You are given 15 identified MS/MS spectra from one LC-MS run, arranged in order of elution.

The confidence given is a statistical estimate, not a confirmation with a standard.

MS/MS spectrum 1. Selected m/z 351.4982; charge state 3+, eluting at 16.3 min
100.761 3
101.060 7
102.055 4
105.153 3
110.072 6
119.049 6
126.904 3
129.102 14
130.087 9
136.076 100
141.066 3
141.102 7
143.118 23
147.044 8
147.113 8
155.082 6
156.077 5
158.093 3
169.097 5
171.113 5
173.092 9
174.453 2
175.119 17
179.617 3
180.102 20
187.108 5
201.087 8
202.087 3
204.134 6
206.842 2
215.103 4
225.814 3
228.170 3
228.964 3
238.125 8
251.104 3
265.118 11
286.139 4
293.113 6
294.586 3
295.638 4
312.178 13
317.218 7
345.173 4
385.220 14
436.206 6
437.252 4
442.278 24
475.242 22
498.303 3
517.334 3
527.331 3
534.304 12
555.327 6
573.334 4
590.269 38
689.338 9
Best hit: YEAVDYHR
Estimated confidence: confident
Error: +0.4 ppm
Annotated peaks: E immonium at 102.055, H immonium at 110.072, Y immonium at 136.076, internal-AV-CO at 143.118, y1-NH3 at 158.093, internal-AV at 171.113, internal-EA-CO at 173.092, y1 at 175.119, internal-VD-CO at 187.108, internal-EA at 201.087, internal-VD at 215.103, y3²⁺ at 238.125, a2 at 265.118, internal-AVD at 286.139, b2 at 293.113, y4²⁺ at 295.638, y2 at 312.178, y5²⁺ at 345.173, y7-H2O²⁺ at 436.206, y3 at 475.242, y4 at 590.269, y5 at 689.338

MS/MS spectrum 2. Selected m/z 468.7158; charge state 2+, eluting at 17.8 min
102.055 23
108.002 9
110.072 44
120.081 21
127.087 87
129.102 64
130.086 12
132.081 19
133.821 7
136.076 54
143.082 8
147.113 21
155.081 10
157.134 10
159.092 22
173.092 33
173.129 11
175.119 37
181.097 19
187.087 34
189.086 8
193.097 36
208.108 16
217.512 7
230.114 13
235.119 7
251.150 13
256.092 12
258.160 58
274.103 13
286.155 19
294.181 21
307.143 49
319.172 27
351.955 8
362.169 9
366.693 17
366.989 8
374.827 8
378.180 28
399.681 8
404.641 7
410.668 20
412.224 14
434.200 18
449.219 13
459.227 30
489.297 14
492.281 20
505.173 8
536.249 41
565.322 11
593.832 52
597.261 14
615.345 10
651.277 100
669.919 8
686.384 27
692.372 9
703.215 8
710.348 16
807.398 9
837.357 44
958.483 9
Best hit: VWDSAAC(cam)K
Estimated confidence: confident
Error: -0.1 ppm
Annotated peaks: y1-H2O at 129.102, y1-NH3 at 130.086, y1 at 147.113, W immonium at 159.092, internal-SAA at 230.114, internal-DSA-H2O at 256.092, a2 at 258.160, internal-DSA at 274.103, b2 at 286.155, y2 at 307.143, y3 at 378.180, y7-NH3²⁺ at 410.668, y4 at 449.219, y5 at 536.249, y6 at 651.277, y7 at 837.357

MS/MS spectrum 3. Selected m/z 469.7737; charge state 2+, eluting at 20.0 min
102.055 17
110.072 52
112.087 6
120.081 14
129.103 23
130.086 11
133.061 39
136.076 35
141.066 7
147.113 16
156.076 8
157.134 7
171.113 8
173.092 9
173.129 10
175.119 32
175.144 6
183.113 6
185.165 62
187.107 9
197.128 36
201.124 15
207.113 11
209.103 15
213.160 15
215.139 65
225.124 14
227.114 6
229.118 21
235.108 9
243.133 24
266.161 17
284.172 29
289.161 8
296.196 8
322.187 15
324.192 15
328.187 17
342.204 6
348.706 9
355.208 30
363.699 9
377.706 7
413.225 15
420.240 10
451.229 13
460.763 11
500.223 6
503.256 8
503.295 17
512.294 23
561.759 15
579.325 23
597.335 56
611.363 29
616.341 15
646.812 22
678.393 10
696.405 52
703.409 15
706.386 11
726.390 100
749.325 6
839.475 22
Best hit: VLDVVHTR
Estimated confidence: confident
Error: -1.8 ppm
Annotated peaks: H immonium at 110.072, R-NH3 immonium at 112.087, y1 at 175.119, a2 at 185.165, b2 at 213.160, b3 at 328.187, y6²⁺ at 363.699, y3 at 413.225, y7²⁺ at 420.240, internal-DVVH at 451.229, y4 at 512.294, y5 at 611.363, y6 at 726.390, y7 at 839.475
Apparently also in the isolation window: ALHLVDGGR [z=2] - y3 at 289.161, b3 at 322.187, y5 at 503.256, y6 at 616.341, b7 at 706.386

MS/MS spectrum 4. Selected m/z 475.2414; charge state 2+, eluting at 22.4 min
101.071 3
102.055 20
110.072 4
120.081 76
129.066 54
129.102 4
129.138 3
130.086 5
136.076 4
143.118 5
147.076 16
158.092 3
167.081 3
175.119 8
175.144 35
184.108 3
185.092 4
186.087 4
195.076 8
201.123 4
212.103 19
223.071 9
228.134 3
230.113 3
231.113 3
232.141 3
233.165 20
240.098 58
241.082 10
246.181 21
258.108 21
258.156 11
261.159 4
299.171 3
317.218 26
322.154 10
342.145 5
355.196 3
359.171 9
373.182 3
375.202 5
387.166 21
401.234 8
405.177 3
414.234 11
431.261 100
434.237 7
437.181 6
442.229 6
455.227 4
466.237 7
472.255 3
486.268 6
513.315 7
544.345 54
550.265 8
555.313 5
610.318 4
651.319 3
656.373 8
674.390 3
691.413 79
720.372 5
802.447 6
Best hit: QTGLLDM(ox)R
Estimated confidence: fairly confident
Error: -1.7 ppm
Annotated peaks: a1 at 101.071, y1-NH3 at 158.092, y1 at 175.119, b2-H2O at 212.103, b2 at 230.113, y2-CH4SO at 258.156, y2 at 322.154, y3-CH4SO at 373.182, y3 at 437.181, p-H2O²⁺ at 466.237, y4-CH4SO at 486.268, y4 at 550.265, b6-H2O at 610.318, y6-CH4SO at 656.373, y6 at 720.372

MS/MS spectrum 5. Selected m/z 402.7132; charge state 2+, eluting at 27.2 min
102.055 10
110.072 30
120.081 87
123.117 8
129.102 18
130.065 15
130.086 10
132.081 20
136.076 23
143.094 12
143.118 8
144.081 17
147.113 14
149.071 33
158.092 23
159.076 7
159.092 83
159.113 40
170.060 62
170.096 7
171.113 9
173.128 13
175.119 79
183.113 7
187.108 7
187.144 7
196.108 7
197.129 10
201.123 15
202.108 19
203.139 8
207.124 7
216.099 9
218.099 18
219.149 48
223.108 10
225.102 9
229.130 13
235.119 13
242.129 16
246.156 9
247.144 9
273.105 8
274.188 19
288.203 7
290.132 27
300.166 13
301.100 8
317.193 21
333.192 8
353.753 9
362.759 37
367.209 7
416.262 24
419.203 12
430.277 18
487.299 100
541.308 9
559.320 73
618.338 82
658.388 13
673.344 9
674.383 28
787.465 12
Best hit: WMAVAAR
Estimated confidence: confident
Error: +0.8 ppm
Annotated peaks: y1-NH3 at 158.092, W immonium at 159.092, y1 at 175.119, y2-NH3 at 229.130, y2 at 246.156, a2 at 290.132, y3-NH3 at 300.166, y3 at 317.193, y4 at 416.262, y5 at 487.299, y6 at 618.338

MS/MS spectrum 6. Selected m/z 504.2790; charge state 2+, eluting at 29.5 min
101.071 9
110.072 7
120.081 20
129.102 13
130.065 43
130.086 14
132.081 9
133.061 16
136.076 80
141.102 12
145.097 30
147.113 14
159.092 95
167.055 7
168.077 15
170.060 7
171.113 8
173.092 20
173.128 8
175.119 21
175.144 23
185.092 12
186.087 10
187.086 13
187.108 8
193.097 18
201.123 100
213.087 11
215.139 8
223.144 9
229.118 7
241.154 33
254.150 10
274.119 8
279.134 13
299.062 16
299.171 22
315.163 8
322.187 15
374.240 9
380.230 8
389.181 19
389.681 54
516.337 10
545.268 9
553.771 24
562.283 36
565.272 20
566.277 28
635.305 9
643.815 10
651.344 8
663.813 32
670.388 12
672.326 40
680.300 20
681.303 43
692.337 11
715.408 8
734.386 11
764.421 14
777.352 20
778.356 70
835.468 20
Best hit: TAALNNYIK
Estimated confidence: fairly confident
Error: -1.3 ppm
Annotated peaks: y1-H2O at 129.102, y1-NH3 at 130.086, Y immonium at 136.076, a2 at 145.097, y1 at 147.113, b2 at 173.092, y5 at 651.344, y6 at 764.421, y7 at 835.468

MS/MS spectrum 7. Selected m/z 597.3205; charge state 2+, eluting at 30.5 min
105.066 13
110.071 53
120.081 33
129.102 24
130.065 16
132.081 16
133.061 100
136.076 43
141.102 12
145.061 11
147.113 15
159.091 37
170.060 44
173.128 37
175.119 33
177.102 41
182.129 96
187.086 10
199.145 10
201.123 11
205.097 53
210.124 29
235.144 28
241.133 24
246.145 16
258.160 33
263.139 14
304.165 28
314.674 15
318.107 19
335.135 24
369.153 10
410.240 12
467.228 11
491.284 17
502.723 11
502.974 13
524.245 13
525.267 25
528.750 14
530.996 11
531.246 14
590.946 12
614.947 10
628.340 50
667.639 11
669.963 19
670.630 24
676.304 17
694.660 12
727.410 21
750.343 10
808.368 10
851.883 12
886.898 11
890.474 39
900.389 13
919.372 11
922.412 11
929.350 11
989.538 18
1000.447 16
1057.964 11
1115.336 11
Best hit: GFVYVHGLSSK
Estimated confidence: confident
Error: +2.0 ppm
Annotated peaks: H immonium at 110.071, F immonium at 120.081, y1-H2O at 129.102, Y immonium at 136.076, y1 at 147.113, a2 at 177.102, b2-H2O at 187.086, b2 at 205.097, y5²⁺ at 246.145, b3 at 304.165, y6²⁺ at 314.674, b4 at 467.228, y5 at 491.284, y6 at 628.340, y7 at 727.410, y8 at 890.474, y9 at 989.538

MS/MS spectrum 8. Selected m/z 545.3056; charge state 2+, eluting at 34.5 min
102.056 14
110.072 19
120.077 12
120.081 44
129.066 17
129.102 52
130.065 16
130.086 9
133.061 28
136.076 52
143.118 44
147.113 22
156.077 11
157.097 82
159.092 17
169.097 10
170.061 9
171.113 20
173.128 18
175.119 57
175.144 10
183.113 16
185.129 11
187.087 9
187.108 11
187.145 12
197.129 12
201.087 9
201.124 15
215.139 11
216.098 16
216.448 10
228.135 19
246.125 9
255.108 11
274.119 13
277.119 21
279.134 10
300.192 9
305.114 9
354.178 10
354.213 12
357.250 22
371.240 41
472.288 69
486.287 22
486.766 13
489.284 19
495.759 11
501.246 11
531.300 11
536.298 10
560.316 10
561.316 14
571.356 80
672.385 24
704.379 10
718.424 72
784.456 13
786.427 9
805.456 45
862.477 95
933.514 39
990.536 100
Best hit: VGAGSFVTPVR
Estimated confidence: confident
Error: -1.1 ppm
Annotated peaks: F immonium at 120.081, internal-GA at 129.066, a2 at 129.102, b2 at 157.097, internal-VT-CO at 173.128, y1 at 175.119, internal-VT-H2O at 183.113, internal-PV at 197.129, internal-VT at 201.124, internal-AGS at 216.098, b3 at 228.135, b5-H2O at 354.178, y3-NH3 at 354.213, y3 at 371.240, y4 at 472.288, y10-H2O²⁺ at 486.766, b6-H2O at 501.246, p-H2O²⁺ at 536.298, y5 at 571.356, y6 at 718.424, y7 at 805.456, y8 at 862.477, y9 at 933.514, y10 at 990.536

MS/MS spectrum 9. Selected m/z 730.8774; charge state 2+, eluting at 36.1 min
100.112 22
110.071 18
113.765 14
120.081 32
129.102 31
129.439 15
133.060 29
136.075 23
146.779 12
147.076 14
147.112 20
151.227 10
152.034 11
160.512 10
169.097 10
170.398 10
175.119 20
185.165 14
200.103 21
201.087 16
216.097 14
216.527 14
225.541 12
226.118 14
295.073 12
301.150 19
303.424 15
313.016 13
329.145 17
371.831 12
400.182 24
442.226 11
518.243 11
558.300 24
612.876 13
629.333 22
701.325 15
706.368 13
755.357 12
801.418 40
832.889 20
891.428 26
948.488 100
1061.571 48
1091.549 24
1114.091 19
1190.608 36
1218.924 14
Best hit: AAGAEIFATAGTPQR
Estimated confidence: confident
Error: -1.2 ppm
Annotated peaks: F immonium at 120.081, y1 at 175.119, b3 at 200.103, internal-ATAG at 301.150, internal-AGAE at 329.145, b5 at 400.182, y5 at 558.300, y6 at 629.333, y8 at 801.418, y9 at 948.488, y10 at 1061.571, y11 at 1190.608

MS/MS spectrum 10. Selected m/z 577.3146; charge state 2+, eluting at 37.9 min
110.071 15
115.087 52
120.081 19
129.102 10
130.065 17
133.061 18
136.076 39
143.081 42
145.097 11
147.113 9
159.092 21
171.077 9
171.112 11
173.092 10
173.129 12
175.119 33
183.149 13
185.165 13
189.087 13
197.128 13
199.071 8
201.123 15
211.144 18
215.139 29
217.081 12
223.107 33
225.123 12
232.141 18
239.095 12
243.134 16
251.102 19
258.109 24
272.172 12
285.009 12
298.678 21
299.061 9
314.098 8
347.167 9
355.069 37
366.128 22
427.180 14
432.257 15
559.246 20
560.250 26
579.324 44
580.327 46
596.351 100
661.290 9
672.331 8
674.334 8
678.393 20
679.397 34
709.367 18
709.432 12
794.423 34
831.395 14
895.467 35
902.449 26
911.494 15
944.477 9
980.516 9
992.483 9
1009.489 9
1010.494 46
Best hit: ELSDLPGAVPR
Estimated confidence: confident
Error: +0.7 ppm
Annotated peaks: y1 at 175.119, a2 at 215.139, b2-H2O at 225.123, b2 at 243.134, y2 at 272.172, y6²⁺ at 298.678, b4-H2O at 427.180, y6-NH3 at 579.324, y6 at 596.351, y7 at 709.432, y9 at 911.494
Apparently also in the isolation window: SYDILPDDGR [z=2] - y2 at 232.141, b2 at 251.102, y3 at 347.167, b3 at 366.128, y5 at 559.246, y6 at 672.331

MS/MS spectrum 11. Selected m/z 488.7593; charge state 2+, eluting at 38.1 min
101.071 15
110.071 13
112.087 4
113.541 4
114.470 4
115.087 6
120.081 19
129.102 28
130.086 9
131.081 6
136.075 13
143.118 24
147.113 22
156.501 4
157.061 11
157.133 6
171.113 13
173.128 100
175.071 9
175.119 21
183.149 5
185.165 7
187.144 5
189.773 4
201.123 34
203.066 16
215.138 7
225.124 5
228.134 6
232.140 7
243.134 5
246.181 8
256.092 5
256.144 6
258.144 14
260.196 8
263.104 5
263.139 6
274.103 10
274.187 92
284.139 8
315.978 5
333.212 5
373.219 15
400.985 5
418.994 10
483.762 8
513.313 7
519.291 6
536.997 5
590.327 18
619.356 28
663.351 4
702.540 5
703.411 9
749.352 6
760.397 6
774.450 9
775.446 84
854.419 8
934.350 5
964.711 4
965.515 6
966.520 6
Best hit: SDALAWSVK
Estimated confidence: fairly confident
Error: +1.5 ppm
Annotated peaks: y1-H2O at 129.102, y1-NH3 at 130.086, y1 at 147.113, a2 at 175.071, b2 at 203.066, y2 at 246.181, b3-H2O at 256.092, b3 at 274.103, y3 at 333.212, y4 at 519.291, y5 at 590.327, y6 at 703.411, y7 at 774.450

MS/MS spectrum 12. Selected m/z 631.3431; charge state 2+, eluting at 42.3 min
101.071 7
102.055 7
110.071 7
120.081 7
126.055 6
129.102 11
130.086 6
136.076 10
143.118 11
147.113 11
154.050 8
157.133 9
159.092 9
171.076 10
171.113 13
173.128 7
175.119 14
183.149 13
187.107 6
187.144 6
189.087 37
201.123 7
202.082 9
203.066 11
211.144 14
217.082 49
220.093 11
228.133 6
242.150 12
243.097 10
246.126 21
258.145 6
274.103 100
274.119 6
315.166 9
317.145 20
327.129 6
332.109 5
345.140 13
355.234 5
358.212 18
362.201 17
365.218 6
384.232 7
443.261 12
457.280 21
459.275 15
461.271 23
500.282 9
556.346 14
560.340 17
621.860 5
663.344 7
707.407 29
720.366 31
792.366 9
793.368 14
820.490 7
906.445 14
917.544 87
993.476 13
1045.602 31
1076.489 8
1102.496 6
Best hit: SEGAPLFVVSQK
Estimated confidence: confident
Error: +0.2 ppm
Annotated peaks: Q immonium at 101.071, E immonium at 102.055, F immonium at 120.081, y1-H2O at 129.102, y1-NH3 at 130.086, y1 at 147.113, internal-PL-CO at 183.149, internal-VS at 187.107, a2 at 189.087, internal-PL at 211.144, b2 at 217.082, y2-NH3 at 258.145, b3 at 274.103, internal-VSQ at 315.166, a4 at 317.145, b4-H2O at 327.129, b4 at 345.140, internal-PLF at 358.212, y3 at 362.201, y4-H2O at 443.261, internal-PLFV at 457.280, y8²⁺ at 459.275, y4 at 461.271, internal-PLFVV at 556.346, y5 at 560.340, y6 at 707.407, y7 at 820.490, y8 at 917.544, y10 at 1045.602

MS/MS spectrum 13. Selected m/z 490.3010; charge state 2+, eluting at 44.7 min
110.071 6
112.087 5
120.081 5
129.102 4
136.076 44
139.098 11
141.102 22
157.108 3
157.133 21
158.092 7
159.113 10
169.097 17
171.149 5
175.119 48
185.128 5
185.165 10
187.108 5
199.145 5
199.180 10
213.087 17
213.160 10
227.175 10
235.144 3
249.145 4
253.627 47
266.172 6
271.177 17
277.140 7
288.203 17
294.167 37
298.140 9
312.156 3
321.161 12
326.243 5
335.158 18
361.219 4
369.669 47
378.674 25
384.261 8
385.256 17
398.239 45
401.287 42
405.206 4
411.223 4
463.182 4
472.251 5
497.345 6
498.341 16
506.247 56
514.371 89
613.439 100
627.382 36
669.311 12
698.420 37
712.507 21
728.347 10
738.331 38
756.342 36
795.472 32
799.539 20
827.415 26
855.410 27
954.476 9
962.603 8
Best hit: ALPAELPLR
Estimated confidence: confident
Error: +1.3 ppm
Annotated peaks: R-NH3 immonium at 112.087, y1-H2O at 157.108, a2 at 157.133, y1-NH3 at 158.092, y1 at 175.119, b2 at 185.128, y2-NH3 at 271.177, y2 at 288.203, internal-PAE at 298.140, y3 at 385.256, y7²⁺ at 398.239, internal-LPAE at 411.223, y4 at 498.341, y5 at 627.382, y6 at 698.420, y7 at 795.472
Apparently also in the isolation window: RHPDYSVVLLLR [z=3] - b2 at 294.167, y3 at 401.287, b4 at 506.247, y4 at 514.371, y5 at 613.439, b5 at 669.311, y6 at 712.507, b6 at 756.342, y7 at 799.539, b7 at 855.410, b8 at 954.476, y8 at 962.603

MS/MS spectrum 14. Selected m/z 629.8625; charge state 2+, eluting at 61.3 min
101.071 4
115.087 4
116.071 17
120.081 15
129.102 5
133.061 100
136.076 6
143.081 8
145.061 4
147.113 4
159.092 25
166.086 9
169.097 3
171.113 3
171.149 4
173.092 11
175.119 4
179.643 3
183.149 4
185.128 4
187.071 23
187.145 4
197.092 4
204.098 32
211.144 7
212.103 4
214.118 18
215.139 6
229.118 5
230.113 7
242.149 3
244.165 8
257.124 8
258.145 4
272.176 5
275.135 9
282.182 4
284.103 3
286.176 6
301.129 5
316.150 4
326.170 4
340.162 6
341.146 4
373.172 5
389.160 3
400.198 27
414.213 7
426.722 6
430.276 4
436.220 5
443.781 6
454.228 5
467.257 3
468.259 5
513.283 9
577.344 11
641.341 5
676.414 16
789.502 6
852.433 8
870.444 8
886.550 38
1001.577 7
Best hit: SGIDPIVFGVVR
Estimated confidence: confident
Error: +1.8 ppm
Annotated peaks: F immonium at 120.081, b2 at 145.061, y1 at 175.119, b3 at 258.145, b4 at 373.172, y4 at 430.276, y8²⁺ at 443.781, y5 at 577.344, y6 at 676.414, y7 at 789.502, y8 at 886.550, y9 at 1001.577

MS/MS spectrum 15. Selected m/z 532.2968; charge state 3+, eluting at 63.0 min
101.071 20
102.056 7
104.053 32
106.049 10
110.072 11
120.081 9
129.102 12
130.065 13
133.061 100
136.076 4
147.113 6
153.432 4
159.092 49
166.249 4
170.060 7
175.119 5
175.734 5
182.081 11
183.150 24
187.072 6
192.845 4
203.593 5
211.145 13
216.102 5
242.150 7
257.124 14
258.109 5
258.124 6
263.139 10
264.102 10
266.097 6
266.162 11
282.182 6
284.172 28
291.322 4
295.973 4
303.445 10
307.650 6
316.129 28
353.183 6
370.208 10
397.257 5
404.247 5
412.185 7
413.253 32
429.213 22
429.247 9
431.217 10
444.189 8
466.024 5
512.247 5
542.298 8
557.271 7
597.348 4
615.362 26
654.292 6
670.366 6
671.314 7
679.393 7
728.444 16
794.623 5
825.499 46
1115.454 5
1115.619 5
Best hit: WADALGGVPLAFIHK
Estimated confidence: confident
Error: +1.1 ppm
Annotated peaks: H immonium at 110.072, F immonium at 120.081, y1-H2O at 129.102, y1 at 147.113, W immonium at 159.092, internal-ALG at 242.150, internal-ADA at 258.109, b2 at 258.124, y2-H2O at 266.162, internal-PLA at 282.182, y2 at 284.172, y3 at 397.257, y7²⁺ at 413.253, internal-PLAF at 429.247, b4 at 444.189, b5 at 557.271, y5 at 615.362, b7 at 671.314, internal-PLAFIH at 679.393, y6 at 728.444, y7 at 825.499

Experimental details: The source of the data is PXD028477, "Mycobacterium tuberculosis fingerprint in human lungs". The study's record names Homo sapiens and Mycobacterium tuberculosis H37Rv. Experimental condition: material: exhaled breath condensate; extract: total protein, trypsin digest. Protease used: trypsin. Recorded on Q Exactive HF-X.